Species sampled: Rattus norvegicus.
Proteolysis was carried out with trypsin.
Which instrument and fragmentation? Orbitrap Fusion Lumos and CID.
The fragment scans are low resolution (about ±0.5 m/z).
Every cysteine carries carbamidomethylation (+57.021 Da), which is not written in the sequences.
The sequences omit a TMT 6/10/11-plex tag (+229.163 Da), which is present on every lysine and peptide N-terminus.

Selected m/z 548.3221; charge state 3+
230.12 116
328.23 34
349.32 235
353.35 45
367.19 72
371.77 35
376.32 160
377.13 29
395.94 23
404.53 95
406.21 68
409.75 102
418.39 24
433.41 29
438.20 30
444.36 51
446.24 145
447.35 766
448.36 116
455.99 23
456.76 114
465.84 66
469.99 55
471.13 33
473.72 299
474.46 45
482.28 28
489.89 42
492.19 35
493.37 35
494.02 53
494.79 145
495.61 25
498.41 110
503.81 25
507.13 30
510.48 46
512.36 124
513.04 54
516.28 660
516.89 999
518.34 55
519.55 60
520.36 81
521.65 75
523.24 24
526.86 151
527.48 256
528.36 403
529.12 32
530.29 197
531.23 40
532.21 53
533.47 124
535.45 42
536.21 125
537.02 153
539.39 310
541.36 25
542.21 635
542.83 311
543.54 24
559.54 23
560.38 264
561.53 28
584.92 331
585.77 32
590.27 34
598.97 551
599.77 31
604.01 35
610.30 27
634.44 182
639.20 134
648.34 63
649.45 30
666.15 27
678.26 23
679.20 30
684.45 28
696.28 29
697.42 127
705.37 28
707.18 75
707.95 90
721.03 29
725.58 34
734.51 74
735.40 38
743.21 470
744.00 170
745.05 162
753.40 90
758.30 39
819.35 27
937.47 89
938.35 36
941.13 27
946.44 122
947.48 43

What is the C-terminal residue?
The residue is lysine (K).

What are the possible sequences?
HGSHGLQHIAK (99%)

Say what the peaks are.
y4^2+: 349.32
b1: 367.19
y1: 376.32
y1 isotope: 377.13
b6^2+: 409.75
y2: 447.35
y2 isotope: 448.36
b7^2+: 473.72
y7^2+: 498.41
b8-18^2+: 533.47
y3: 560.38
y3 isotope: 561.53
b9^2+: 598.97
b10^2+: 634.44
y10^2+: 639.20
b4: 648.34
b4 isotope: 649.45
y4: 697.42
b5: 705.37
b7: 946.44
b7 isotope: 947.48

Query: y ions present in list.
y1, y2, y3, y4, y7 and y10.

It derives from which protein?
Glycine cleavage system P protein (Gldc, A0A8I6AWV3), residues 403 to 413; it is shared, with other genes numbering 1.

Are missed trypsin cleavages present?
There are none.

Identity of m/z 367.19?
Peak at m/z 367.19, assigned b1: the first residue (H), charge 1+.